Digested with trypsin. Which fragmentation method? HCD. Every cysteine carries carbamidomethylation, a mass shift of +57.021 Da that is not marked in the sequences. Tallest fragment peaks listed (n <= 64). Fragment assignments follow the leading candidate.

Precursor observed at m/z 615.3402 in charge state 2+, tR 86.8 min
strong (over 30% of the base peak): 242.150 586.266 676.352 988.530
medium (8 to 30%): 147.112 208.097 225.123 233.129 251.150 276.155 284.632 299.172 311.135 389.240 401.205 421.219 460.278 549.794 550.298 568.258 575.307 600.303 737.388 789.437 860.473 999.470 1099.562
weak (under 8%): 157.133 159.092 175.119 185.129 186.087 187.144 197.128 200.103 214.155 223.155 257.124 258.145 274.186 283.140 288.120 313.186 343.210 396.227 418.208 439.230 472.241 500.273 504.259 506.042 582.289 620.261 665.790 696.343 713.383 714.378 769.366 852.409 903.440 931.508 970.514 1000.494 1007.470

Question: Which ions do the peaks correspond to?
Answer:
- 147.112: y1
- 157.133: int AL-CO
- 185.129: int AL
- 186.087: int QG
- 200.103: int GAA
- 214.155: a2
- 225.123: b2-NH3
- 242.150: b2
- 257.124: int QGA
- 258.145: y2-H2O
- 276.155: y2
- 288.120: int TDA
- 299.172: b3
- 313.186: int GAAL
- 389.240: y3
- 401.205: int ALTD
- 460.278: y4
- 549.794: y11-H2O++
- 550.298: y11-H2O++ M+1
- 575.307: y5
- 676.352: y6
- 789.437: y7
- 860.473: y8
- 931.508: y9
- 970.514: y10-H2O
- 988.530: y10
- 1099.562: y11-NH3

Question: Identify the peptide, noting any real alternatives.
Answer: {"LQGAALTDALEK": "very strong, 99%"}

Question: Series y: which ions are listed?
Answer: y1, y2, y3, y4, y5, y6, y7, y8, y9 and y10.